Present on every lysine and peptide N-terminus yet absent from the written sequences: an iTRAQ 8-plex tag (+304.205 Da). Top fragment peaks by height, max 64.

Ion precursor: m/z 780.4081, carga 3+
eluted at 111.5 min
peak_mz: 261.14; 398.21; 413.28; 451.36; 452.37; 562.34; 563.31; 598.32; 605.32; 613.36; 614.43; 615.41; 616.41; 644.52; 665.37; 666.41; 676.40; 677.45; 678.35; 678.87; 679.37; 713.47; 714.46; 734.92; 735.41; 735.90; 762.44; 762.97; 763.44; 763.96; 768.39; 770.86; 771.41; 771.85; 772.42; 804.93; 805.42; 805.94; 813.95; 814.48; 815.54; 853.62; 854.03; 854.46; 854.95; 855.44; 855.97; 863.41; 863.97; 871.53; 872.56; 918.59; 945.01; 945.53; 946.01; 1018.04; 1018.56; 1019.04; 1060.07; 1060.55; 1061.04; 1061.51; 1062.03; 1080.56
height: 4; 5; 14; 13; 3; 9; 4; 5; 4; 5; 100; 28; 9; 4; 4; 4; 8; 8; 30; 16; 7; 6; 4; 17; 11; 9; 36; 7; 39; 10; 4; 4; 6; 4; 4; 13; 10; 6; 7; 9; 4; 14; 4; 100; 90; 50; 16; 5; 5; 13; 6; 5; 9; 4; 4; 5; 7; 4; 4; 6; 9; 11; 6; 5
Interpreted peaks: 451.36 -> y(1) | 614.43 -> y(2) | 713.47 -> y(3) | 814.48 -> y(4) | 871.53 -> y(5) | 562.34 -> b(3) | 1080.56 -> b(8) | 678.35 -> b(10) 2+ | 734.92 -> b(11) 2+ | 763.44 -> b(12) 2+ | 813.95 -> b(13) 2+ | 853.62 -> y(5)-H2O | 804.93 -> b(13)-H2O 2+ | 854.46 -> b(14)-H2O 2+ | 452.37 -> y(1) isotope | 563.31 -> b(3) isotope | 615.41 -> y(2) isotope | 714.46 -> y(3) isotope | 815.54 -> y(4) isotope | 872.56 -> y(5) isotope
Best candidate: EAGGNM[+15.9949]SIQFLGTVYK
Estimated confidence: highly likely, 90%
Lower-ranked matches: n/a
Chemical formula: C90[13C]14H167N25[15N]2O31S
Monoisotopic mass: 2338.2452 Da
Bond coverage: 8 of 15

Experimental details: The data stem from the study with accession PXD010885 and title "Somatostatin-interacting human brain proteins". The origin of the sample is Homo sapiens. Sample details: material: brain frontal lobe extract; clinical group: non-dementia postmortem; extract: streptavidin affinity capture eluate with biotinylated somatostatin peptide baits; mixed baits: SST28, SST14, SST14Δ7–10 control. The proteins underwent trypsin digestion. Spectra were acquired by CID fragmentation; the instrument was Orbitrap Fusion ETD. Fragment tolerance: 0.5 m/z.